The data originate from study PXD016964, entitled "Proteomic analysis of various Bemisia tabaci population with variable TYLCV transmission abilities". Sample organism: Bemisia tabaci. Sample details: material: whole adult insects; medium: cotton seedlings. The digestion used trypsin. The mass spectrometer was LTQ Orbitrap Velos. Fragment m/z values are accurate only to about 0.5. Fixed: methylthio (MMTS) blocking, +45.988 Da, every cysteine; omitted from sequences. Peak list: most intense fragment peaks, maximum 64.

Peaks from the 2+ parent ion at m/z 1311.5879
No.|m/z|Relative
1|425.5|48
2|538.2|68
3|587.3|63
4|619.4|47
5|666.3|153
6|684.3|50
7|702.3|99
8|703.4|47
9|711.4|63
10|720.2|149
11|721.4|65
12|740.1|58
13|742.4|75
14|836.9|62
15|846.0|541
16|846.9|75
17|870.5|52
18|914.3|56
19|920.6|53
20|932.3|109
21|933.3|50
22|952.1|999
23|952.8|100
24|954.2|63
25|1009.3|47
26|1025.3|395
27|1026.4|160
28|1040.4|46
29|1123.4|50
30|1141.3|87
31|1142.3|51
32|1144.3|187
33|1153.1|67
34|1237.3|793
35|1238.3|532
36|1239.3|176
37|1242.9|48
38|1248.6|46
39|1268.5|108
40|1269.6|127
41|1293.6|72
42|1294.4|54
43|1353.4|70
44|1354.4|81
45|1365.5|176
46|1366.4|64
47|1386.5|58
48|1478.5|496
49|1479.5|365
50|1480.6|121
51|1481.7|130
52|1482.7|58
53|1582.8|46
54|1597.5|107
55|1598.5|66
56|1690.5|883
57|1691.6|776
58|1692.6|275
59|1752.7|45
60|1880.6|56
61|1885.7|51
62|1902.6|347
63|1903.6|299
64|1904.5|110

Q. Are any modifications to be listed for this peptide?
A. Nope.

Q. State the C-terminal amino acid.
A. Arginine (R).

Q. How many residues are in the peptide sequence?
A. 23 residues.

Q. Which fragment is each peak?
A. 711.4 [y6] | 954.2 [y8 +NE] | 1025.3 [y9 +A] | 1237.3 [y11 +PD] | 619.4 [y11^2] | 1365.5 [y12 +K] | 1478.5 [y13 +L] | 1690.5 [y15 +PD] | 846.0 [y15^2] | 1902.6 [y17 +PD] | 952.1 [y17^2] | 1009.3 [y18^2 +D] | 1153.1 [y20^2 +TW] | 720.2 [b6] | 932.3 [b8 +PD] | 1144.3 [b10 +PD] | 1597.5 [b14] | 1123.4 [y10-17] | 836.9 [y15-18^2] | 1885.7 [y17-17] | 702.3 [b6-18] | 914.3 [b8-18] | 703.4 [b6-18 isotope] | 721.4 [b6 isotope] | 933.3 [b8 isotope] | 1026.4 [y9 isotope] | 1238.3 [y11 isotope] | 1366.4 [y12 isotope] | 1479.5 [y13 isotope] | 1598.5 [b14 isotope] | 1691.6 [y15 isotope] | 1903.6 [y17 isotope]

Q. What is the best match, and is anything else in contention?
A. TSETWDPDPDLKPDANESAQSYR
Estimated confidence: 0.99